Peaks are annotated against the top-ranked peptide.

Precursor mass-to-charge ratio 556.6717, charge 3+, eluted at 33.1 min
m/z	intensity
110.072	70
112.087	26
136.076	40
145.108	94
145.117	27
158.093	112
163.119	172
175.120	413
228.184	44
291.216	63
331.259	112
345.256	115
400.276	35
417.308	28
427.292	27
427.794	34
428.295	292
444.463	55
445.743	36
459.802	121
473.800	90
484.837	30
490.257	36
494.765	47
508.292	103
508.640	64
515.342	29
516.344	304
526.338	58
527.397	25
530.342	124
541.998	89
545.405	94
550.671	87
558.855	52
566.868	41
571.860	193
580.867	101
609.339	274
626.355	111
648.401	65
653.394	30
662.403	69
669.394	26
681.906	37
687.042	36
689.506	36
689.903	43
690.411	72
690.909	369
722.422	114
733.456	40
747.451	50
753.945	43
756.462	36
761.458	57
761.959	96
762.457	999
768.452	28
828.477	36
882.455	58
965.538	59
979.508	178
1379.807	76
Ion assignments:
175.12: y1 +R
508.29: y4 +YGL
609.34: y5 +T
722.42: y6 +I
882.46: y7 +C(+57.02)
979.51: y8 +P
490.26: y8²⁺
626.36: y9²⁺ +K(+144.10)
417.31: b1 +(+144.10)-K(+144.10)
689.51: b2 +K(+144.10)
345.26: b2²⁺
473.80: b4²⁺ +PC(+57.02)
530.34: b5²⁺ +I
580.87: b6²⁺ +T
662.40: b7²⁺ +Y
690.91: b8²⁺ +G
747.45: b9²⁺ +L
158.09: y1-NH3
571.86: b6-H2O²⁺
653.39: b7-H2O²⁺
681.91: b8-H2O²⁺
550.67: parent-H2O³⁺
112.09: imm(R-NH3)
136.08: imm(Y)
145.11: intact tag
Proposed peptides:
1) (+144.10)-K(+144.10)K(+144.10)PC(+57.02)ITYGLR (0.99)
Bonds covered: 9 of 9
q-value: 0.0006
Source protein: Cytosolic non-specific dipeptidase (CNDP2, Q96KP4)
Species: Homo sapiens
Neutral mass: 1666.993 Da
Order not shown by the fragments: none

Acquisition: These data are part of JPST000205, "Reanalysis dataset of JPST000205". Species of origin: Homo sapiens. Recorded for this sample: strain: HCT116; material: cells; health: colorectal cancer; itraq mix: metastatic clone (116, 117) vs non-metastatic parent clone (114, 115). The proteins underwent trypsin digestion. Run on LTQ Orbitrap Velos.